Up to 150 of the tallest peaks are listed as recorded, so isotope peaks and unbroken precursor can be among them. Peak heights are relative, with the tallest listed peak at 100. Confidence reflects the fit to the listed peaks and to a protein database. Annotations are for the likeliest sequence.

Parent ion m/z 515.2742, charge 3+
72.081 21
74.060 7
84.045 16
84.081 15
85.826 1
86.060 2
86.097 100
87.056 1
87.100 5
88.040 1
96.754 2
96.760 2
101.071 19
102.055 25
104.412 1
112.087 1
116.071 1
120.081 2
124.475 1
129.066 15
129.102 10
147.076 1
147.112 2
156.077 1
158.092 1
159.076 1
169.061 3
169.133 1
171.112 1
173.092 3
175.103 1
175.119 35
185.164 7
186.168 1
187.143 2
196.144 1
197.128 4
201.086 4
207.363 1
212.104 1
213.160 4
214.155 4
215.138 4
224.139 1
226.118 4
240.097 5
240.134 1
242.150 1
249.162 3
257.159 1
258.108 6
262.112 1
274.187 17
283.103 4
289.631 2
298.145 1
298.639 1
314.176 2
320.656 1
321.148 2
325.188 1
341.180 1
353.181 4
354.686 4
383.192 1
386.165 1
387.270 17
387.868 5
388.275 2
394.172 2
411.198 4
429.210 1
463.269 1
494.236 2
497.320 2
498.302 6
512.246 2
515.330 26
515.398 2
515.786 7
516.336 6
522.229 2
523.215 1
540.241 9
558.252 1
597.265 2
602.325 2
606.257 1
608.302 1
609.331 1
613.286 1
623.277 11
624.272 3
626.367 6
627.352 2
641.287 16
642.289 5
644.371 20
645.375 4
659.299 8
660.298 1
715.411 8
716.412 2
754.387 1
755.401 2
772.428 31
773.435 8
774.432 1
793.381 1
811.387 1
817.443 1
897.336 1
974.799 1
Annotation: 175.119 = y1 +R, 274.187 = y2 +V, 387.270 = y3 +L, 644.371 = y5 +EQ, 715.411 = y6 +A, 772.428 = y7 +G, 429.210 = b4, 558.252 = b5 +E, 659.299 = b6 +T, 158.092 = y1-NH3, 257.159 = y2-NH3, 497.320 = y4-H2O, 498.302 = y4-NH3, 626.367 = y5-H2O, 314.176 = y5-NH3++, 755.401 = y7-NH3, 169.061 = b2-H2O, 283.103 = b3-H2O, 411.198 = b4-H2O, 540.241 = b5-H2O, 641.287 = b6-H2O, 321.148 = b6-H2O++, 811.387 = b8-H2O, 102.055 = a1, 159.076 = a2, 129.066 = int GA, 171.112 = int IG, 173.092 = int AE-CO, 185.164 = int LV-CO, 187.143 = int TI-CO, 197.128 = int TI-H2O, 201.086 = int AE, 213.160 = int LV, 214.155 = int QL-CO, 215.138 = int TI, 240.097 = int EQ-H2O, 242.150 = int QL, 258.108 = int EQ, 386.165 = int GAEQ, 72.081 = imm(V), 74.060 = imm(T), 84.045 = imm(E-H2O), 84.081 = imm(K-NH3), 86.097 = imm(L/I), 87.056 = imm(N), 101.071 = imm(Q), 112.087 = imm(R-NH3), 87.100 = imm(L/I) iso1, 186.168 = int LV-CO iso1, 388.275 = y3 iso1, 642.289 = b6-H2O iso1, 645.375 = y5 iso1, 660.298 = b6 iso1, 716.412 = y6 iso1, 773.435 = y7 iso1, 774.432 = y7 iso2
Match: EGNKETIGAEQLVR
Match probability: 99%
Modified residues: none
Formula: C64H110N20O24
Monoisotopic mass: 1542.8002 Da
Precursor mass error: +0.4 ppm
Bond coverage: 9 of 13
Protein match: Sodium/potassium-transporting ATPase subunit alpha (TRIADDRAFT_63163, B3RIH3)
Measured neutral mass: 1542.801 Da
Residues whose order the peaks leave open: E1-K4, E10-Q11

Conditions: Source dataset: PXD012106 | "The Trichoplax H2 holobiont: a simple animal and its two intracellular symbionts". organism=Trichoplax sp. H2. Recorded for this sample: material: whole animals. The protease here was trypsin. Fragmentation by HCD; spectra measured on Q Exactive.